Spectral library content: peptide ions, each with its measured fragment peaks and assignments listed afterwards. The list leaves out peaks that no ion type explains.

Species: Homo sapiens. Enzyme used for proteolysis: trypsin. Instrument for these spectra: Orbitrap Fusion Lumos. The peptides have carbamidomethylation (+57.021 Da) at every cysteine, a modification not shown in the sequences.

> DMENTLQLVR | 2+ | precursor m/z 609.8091
175.118 (38) (y1)
215.139 (7) (internal-TL)
216.098 (7) (internal-NT)
219.079 (100) (a2)
247.074 (38) (b2)
274.188 (17) (y2)
376.116 (10) (b3)
387.272 (26) (y3)
498.304 (7) (y4-NH3)
515.330 (47) (y4)
628.413 (47) (y5)
729.461 (39) (y6)
826.476 (16) (y7-NH3)
843.503 (71) (y7)
954.534 (12) (y8-H2O)
955.520 (25) (y8-NH3)
972.545 (67) (y8)
Confidence: almost certain

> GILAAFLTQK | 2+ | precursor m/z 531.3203
120.080 (18) (imm(F))
129.101 (9) (y1-H2O)
143.117 (100) (a2)
147.112 (11) (y1)
157.133 (16) (internal-LA-CO)
171.112 (37) (b2)
185.128 (23) (internal-LA)
230.113 (10) (internal-TQ)
256.165 (9) (internal-LAA)
257.161 (6) (y2-H2O)
258.145 (13) (y2-NH3)
275.171 (13) (y2)
284.196 (38) (b3)
290.149 (6) (internal-AAF)
355.234 (8) (b4)
376.219 (37) (y3)
403.234 (5) (internal-LAAF)
489.303 (20) (y4)
522.313 (5) (p-H2O 2+)
636.370 (41) (y5)
707.407 (84) (y6)
778.445 (99) (y7)
891.529 (63) (y8)
Confidence: almost certain